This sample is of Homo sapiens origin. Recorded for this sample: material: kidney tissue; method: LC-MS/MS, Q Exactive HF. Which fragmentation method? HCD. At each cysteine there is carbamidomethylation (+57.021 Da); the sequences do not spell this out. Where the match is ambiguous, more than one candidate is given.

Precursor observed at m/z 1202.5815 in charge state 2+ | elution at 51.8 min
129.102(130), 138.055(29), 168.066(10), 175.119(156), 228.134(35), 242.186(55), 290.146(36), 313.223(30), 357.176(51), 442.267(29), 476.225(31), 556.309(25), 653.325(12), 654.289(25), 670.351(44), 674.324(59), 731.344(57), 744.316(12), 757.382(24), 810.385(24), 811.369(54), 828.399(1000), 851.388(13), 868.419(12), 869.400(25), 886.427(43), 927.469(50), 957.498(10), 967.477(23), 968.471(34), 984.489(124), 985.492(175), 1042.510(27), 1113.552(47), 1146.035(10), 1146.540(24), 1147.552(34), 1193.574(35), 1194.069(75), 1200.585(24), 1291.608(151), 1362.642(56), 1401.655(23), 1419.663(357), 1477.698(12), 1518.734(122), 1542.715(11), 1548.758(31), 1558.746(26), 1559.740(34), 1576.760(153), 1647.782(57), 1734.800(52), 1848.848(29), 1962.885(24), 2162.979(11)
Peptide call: LKAENNSEVGASGYGVPGPTWDR 99%
Modifications: none
Molecular formula: C104H158N30O36
Calculated monoisotopic mass: 2403.1455 Da
Precursor error: +1.2 ppm
Intensity explained: 95%
Bonds covered: 21 of 22
Taxon: Homo sapiens
Ions assigned: {"y1 +R": 175.119, "y2 +D": 290.146, "y3 +W": 476.225, "y5 +PT": 674.324, "y6 +G": 731.344, "y7 +P": 828.399, "y8 +V": 927.469, "y9 +G": 984.489, "y10 +Y": 1147.552, "y12 +SG": 1291.608, "y13 +A": 1362.642, "y14 +G": 1419.663, "y15 +V": 1518.734, "y16 +E": 1647.782, "y17 +S": 1734.800, "y18 +N": 1848.848, "y19 +N": 1962.885, "y21 +AE": 2162.979, "y22++ +K": 1146.035, "b2 +LK": 242.186, "b3 +A": 313.223, "b4 +E": 442.267, "b5 +N": 556.309, "b6 +N": 670.351, "b7 +S": 757.382, "b8 +E": 886.427, "b9 +V": 985.492, "b10 +G": 1042.510, "b11 +A": 1113.552, "b12 +S": 1200.585, "b15 +GYG": 1477.698, "b16 +V": 1576.760, "y7-H2O": 810.385, "y7-NH3": 811.369, "y14-H2O": 1401.655, "b6-NH3": 653.325, "b8-H2O": 868.419, "b8-NH3": 869.400, "b9-H2O": 967.477, "b9-NH3": 968.471, "b16-H2O": 1558.746, "b16-NH3": 1559.740, "a9": 957.498, "a16": 1548.758, "p-H2O++": 1193.574, "p-NH3++": 1194.069, "int(VGA)": 228.134, "int(EVGA)": 357.176, "int(PGPTWD)": 654.289, "y22++ isotope": 1146.540}